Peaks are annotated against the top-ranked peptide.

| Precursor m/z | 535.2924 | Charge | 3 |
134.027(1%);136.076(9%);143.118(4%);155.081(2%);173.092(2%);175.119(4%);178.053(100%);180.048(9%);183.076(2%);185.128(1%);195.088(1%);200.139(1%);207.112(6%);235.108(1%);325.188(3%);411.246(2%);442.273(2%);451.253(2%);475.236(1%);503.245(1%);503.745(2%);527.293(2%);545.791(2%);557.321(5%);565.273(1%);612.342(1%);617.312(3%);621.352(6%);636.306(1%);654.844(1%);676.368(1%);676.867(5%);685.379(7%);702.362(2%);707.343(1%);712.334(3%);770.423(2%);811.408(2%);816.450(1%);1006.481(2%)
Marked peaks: y1+ +R (175.119); y8++ (442.273); y10++ +TE (557.321); y11++ +Q (621.352); y12++ +Q (685.379); b2+ +AY (235.108); b11++ (617.312); y11-H2O++ (612.342); y12-H2O++ (676.368); y12-NH3++ (676.867); a2+ (207.112); immonium Y (136.076)
Top hit: AYQQTESGLRVPVR
ID confidence: highly likely
Modified residues: none
Chemical formula: C69H114N22O22
Monoisotopic mass: 1602.8478 Da
Precursor error: +4.7 ppm
Bond coverage: 6 of 13
Taxon: Amycolatopsis mediterranei
Order not shown by the fragments: A1-Y2, T5-E6, S7-V11, P12-V13

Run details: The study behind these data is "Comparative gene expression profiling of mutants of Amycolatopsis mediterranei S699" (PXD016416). Taxonomy: Amycolatopsis mediterranei S699. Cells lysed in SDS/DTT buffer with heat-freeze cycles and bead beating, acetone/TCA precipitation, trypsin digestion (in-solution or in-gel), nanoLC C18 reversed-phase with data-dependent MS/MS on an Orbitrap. Sample conditions: material: cells. Digestion was done with trypsin. The mass spectrometer was Q Exactive.